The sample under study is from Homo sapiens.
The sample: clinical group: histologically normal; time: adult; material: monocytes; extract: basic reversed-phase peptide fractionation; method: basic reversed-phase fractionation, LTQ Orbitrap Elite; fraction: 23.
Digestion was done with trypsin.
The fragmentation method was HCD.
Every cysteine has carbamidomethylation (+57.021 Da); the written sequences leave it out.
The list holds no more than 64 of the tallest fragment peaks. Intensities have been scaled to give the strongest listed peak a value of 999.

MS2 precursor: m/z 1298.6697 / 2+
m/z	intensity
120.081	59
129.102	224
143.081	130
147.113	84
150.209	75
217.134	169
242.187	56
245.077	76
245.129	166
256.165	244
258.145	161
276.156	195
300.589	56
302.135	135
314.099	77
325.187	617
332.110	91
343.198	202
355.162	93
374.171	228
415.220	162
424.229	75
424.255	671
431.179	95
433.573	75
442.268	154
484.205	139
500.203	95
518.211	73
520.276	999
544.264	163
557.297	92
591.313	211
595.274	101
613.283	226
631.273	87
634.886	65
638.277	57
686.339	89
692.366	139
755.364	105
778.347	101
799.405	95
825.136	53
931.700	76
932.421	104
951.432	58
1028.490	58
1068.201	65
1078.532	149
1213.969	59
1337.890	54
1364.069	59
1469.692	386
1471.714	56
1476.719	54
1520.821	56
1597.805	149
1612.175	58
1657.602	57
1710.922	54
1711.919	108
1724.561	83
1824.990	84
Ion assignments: y1 147.11 | y2 276.16 | y4 520.28 | y5 591.31 | y6 692.37 | y12 1469.69 | y13 1597.81 | y13++ 799.41 | b1 143.08 | b2 256.17 | b3 343.20 | b4 442.27 | b5 557.30 | b6 686.34 | y1-H2O 129.10 | y2-H2O 258.15 | b3-H2O 325.19 | b4-H2O 424.26 | b7-H2O 755.36 | internal PF-CO 217.13 | internal IK 242.19 | internal DE 245.08 | internal PF 245.13 | internal SVD 302.14 | internal DES-H2O 314.10 | internal DES 332.11 | internal PEQ 355.16 | internal PFE 374.17 | internal LSVD 415.22 | internal SVDE 431.18 | internal PEQE 484.21 | internal PEQEF 631.27 | F immonium 120.08
Peptide call: [Carbamyl]-VLSVDESIIKPEQEFFTAPFEK (0.99)
Modifications: carbamylation on the N-terminus; Theoretical neutral mass: 2595.3108 Da; Precursor error: +5.4 ppm; Species: Homo sapiens; Order taken from the database: S7-I9, P11-F16, P19-F20